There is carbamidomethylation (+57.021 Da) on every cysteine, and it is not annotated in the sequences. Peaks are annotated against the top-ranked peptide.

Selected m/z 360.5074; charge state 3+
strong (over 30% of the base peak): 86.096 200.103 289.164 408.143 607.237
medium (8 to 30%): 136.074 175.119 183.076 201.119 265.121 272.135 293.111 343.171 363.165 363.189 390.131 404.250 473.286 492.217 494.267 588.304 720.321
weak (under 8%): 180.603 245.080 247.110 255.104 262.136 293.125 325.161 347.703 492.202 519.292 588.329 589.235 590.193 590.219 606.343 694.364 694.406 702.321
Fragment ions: 86.096 is imm. L/I, 136.074 is imm. Y, 175.119 is y1, 180.603 is y3 2+, 183.076 is b2-NH3, 200.103 is b2, 272.135 is y2-NH3, 289.164 is y2, 293.111 is internal YE, 343.171 is y3-NH3, 363.165 is b3, 390.131 is internal YED-H2O, 408.143 is internal YED, 473.286 is y4, 492.202 is b4, 588.304 is y5, 589.235 is b5-H2O, 590.219 is b5-NH3, 607.237 is b5, 702.321 is b6-H2O, 720.321 is b6
Best match: AQYEDIANR [99%]
Elemental formula: C45H70N14O17; Precursor error: -3.7 ppm; Share of listed intensity explained: 76%; Order taken from the database: A1-Q2

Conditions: Species sampled: Homo sapiens. The sample: material: induced pluripotent stem cells; strain: 32R1-P32. Digestion of the proteins employed trypsin. Spectra from TripleTOF 5600.